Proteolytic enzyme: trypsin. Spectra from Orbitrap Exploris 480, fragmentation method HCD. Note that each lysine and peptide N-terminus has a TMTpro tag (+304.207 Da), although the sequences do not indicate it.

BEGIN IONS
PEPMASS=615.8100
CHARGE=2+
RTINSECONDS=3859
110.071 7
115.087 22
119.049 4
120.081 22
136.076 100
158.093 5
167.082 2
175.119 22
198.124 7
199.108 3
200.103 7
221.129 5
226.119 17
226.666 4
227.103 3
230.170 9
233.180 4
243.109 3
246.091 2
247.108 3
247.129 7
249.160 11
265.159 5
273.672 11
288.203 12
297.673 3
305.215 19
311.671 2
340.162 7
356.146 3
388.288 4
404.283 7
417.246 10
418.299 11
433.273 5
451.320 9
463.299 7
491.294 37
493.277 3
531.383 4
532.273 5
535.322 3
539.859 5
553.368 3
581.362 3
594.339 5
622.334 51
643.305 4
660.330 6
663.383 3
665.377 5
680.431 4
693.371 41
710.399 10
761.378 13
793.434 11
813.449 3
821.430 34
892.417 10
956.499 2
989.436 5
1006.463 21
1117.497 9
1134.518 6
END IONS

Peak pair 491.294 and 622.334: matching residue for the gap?
The spacing of 131.040 matches methionine (M), whose residue mass is 131.040.

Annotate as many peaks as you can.
247.129 y2 +ID, 491.294 b1 +W, 622.334 b2 +M, 693.371 b3 +A, 821.430 b4 +Q, 463.299 a1, 594.339 a2, 665.377 a3, 793.434 a4, 200.103 internal AQ, 136.076 Imm-Y, 305.215 cleaved tag

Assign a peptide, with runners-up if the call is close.
WMAQYID
P(correct): 0.95

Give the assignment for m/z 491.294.
The m/z 491.294 peak is b1, meaning the first residue (W), charge 1+.